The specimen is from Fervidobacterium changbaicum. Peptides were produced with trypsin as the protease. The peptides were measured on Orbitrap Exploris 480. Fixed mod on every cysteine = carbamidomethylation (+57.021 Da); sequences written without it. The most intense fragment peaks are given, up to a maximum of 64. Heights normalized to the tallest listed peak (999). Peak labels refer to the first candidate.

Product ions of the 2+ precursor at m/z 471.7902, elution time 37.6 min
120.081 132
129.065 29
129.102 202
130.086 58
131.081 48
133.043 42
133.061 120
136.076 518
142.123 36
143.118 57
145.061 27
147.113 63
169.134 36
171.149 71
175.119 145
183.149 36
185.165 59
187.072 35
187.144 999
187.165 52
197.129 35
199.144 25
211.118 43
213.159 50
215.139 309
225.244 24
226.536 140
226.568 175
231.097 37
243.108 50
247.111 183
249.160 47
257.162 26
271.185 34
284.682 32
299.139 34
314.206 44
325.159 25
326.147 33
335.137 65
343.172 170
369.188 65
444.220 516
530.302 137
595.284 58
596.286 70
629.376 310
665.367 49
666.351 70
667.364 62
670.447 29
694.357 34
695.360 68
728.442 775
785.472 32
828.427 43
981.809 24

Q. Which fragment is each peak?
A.
171.149: internal VV-CO
175.119: y_1+
185.165: internal IV-CO
187.144: a_2+
197.129: b_2-H2O+
199.144: internal VV
213.159: internal IV
215.139: b_2+
243.108: internal NQ
314.206: b_3+
530.302: y_4+
629.376: y_5+
728.442: y_6+

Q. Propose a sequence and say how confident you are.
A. TIVVNQIR
Confidence: 0.90